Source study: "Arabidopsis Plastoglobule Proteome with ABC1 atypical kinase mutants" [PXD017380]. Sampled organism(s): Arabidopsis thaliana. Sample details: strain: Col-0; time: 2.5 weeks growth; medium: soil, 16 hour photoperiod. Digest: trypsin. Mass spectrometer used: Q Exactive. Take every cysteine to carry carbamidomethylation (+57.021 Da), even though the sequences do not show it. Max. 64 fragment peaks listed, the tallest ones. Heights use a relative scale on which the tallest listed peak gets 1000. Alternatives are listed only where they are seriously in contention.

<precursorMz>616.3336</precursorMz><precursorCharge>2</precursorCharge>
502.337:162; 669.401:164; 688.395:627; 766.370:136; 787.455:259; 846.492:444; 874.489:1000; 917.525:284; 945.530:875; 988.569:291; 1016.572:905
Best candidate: NTAASVGEIT[Formyl]LK - 0.35
Precursor neutral mass: 1230.653 Da
Peak assignments:
502.337:162 ?; 669.401:164 ?; 688.395:627 y6; 766.370:136 ?; 787.455:259 y7; 846.492:444 ?; 874.489:1000 y8; 917.525:284 ?; 945.530:875 y9; 988.569:291 ?; 1016.572:905 y10